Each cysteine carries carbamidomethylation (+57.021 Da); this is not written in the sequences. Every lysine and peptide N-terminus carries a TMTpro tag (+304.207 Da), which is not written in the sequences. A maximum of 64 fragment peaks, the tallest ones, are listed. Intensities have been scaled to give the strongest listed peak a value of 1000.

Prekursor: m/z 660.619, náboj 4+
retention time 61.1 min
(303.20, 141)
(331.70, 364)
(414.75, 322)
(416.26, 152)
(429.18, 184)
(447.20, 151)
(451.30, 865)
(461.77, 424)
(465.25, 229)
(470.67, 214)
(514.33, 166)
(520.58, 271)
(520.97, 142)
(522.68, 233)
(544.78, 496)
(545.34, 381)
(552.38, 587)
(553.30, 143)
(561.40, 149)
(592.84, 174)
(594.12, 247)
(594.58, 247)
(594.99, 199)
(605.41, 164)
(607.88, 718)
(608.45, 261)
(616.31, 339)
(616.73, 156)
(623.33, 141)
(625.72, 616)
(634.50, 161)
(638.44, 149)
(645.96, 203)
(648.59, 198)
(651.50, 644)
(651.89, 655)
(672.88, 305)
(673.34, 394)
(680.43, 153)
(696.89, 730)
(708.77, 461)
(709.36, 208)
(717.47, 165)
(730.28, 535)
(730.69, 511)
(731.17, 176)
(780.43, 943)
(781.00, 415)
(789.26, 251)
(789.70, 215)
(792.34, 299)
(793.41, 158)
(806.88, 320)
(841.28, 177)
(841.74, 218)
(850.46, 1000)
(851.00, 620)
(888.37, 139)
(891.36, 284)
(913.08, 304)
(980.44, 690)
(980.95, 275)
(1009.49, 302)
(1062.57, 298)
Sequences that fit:
1. TPITETDPTRPVSPYGATK (prob. 0.99)
Mods: only the fixed ones
Molecular formula: C105[13C]14H193N25[15N]4O37
Monoisotopic mass: 2638.4463 Da
Share of listed intensity explained: 27%
Cleavages seen: 10 of 18
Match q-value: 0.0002
Organism: Streptomyces formicae
Order taken from the database: T1-I3, E5-D7, P8-R10, P11-V12, P14-Y15
Peak identities: 451.30 -> y1, 552.38 -> y2, 623.33 -> y3, 680.43 -> y4, 514.33 -> y7^2, 789.70 -> y12^2, 616.31 -> b3, 717.47 -> b4, 1062.57 -> b7, 708.77 -> b10^2, 806.88 -> b12^2, 850.46 -> b13^2, 980.44 -> b15^2, 605.41 -> y3-H2O, 553.30 -> y2 iso1

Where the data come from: Organism of origin: Streptomyces formicae. Experimental condition: material: whole-cell biomass; medium: SFM agar; time: 5 days growth. The protein sample was treated with trypsin for digestion. MS/MS on Orbitrap Eclipse, fragmentation by CID. Fragment masses are of low resolution, good to about 0.5 m/z.